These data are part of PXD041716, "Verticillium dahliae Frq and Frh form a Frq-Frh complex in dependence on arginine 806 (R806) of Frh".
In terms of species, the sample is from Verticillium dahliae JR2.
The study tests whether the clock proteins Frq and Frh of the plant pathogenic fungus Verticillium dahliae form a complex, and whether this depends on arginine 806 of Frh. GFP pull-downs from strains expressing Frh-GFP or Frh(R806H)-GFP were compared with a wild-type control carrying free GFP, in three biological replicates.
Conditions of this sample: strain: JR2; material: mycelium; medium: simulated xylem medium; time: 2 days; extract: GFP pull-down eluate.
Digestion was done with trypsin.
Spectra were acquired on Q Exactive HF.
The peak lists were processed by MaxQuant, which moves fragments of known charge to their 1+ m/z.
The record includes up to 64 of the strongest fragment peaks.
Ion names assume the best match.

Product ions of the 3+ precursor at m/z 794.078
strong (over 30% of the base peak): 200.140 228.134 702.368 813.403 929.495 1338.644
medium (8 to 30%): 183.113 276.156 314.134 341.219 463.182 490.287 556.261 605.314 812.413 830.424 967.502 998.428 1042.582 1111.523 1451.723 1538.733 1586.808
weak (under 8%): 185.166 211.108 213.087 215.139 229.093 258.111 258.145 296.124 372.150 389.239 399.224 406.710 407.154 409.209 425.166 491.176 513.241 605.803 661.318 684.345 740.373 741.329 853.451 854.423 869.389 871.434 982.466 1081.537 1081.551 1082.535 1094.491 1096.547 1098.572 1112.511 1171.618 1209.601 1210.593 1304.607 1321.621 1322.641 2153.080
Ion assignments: 276.156 y2, 389.239 y3, 490.287 y4, 605.314 y5, 702.368 y6, 830.424 y7, 929.495 y8, 1042.582 y9, 1171.618 y10, 2153.080 y18, 228.134 b2, 341.219 b3, 740.373 b6, 853.451 b7, 967.502 b8, 1081.537 b9, 1209.601 b10, 1338.644 b11, 1451.723 b12, 258.145 y2-18, 812.413 y7-18, 813.403 y7-17, 406.710 y7-18^2, 211.108 b2-17, 1321.621 b11-17, 661.318 b11-17^2, 200.140 a2, 213.087 internal PD, 215.139 internal TI, 229.093 internal NN, 258.111 internal QE, 296.124 internal PDT-18, 314.134 internal PDT, 372.150 internal NQE, 556.261 internal PDTIE, 1082.535 b9+i
Peptide: NLLFDHLNNQELVQPDTIEK (0.99)
Molecular formula: C105H166N28O35
Monoisotopic mass: 2379.2070 Da
Explained intensity: 77%
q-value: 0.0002
Order not shown by the fragments: N1-L2, F4-H6, E19-K20